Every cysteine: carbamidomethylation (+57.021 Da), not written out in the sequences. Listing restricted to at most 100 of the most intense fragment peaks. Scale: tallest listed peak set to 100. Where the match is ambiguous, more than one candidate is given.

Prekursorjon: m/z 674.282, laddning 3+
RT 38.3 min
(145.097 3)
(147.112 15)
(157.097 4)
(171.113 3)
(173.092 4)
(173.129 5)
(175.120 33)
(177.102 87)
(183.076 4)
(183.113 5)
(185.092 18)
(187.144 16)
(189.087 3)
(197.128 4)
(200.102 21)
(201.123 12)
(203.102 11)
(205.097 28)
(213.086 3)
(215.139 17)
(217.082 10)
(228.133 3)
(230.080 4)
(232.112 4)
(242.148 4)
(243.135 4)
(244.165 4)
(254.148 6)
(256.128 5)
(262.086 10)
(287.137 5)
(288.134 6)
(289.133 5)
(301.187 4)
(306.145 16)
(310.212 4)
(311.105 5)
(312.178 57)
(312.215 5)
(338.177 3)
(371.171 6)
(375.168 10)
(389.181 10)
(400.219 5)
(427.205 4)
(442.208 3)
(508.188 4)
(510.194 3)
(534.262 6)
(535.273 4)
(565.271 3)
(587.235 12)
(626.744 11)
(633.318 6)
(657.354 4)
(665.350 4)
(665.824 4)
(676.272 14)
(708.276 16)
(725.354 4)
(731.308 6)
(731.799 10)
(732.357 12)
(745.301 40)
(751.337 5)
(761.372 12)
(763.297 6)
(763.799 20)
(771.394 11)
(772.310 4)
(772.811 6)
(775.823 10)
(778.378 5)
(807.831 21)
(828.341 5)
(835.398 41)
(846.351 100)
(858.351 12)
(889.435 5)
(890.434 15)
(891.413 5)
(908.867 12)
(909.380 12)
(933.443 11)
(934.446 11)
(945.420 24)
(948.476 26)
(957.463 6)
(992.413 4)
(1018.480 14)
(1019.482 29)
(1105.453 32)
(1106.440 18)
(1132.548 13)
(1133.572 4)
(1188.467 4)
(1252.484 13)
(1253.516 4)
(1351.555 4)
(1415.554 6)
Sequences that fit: {"GFTTAQYM(ox)CVTASCDHR": 0.99}
PTMs: oxidation on M8
Calculated mass: 2019.8237 Da
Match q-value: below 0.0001
Protein: Tyr recombinase domain-containing protein (100122952, A0A7M7HH37)
Order not fixed by the main ion series: G1-F2, A12-S13
Ions assigned: 846.35 (y7), 177.10 (a2), 312.18 (y2), 745.30 (y6), 175.12 (y1), 1105.45 (y9), 205.10 (b2), 945.42 (y8), 200.10 (int. AQ), 807.83 (y13++), 763.80 (y12-NH3++), 185.09 (int. TT-H2O), 708.28 (y11++), 306.15 (b3), 1252.48 (y10), 858.35 (y14++), 201.12 (int. VT), 587.24 (y4), 908.87 (y15++), 203.10 (int. TT), 626.74 (y10++), 775.82 (y13-CH4SO++), 389.18 (b4-H2O), 1415.55 (y11), 763.30 (y12-H2O++), 772.81 (y12++ M+1), 288.13 (b3-H2O), 173.13 (int. VT-CO), 828.34 (y7-H2O), 311.11 (int. YM(ox)), 183.11 (int. VT-H2O), 751.34 (b7-H2O), 427.21 (y3), 772.31 (y12++), 173.09 (int. TA), 508.19 (int. M(ox)CVT), 1351.56 (y11-CH4SO), 145.10 (int. TA-CO)

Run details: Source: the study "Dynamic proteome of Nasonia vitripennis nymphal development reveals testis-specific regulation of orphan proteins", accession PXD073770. Taxon: Nasonia vitripennis. Proteins were subjected to digestion with trypsin. Data acquired on Q Exactive HF.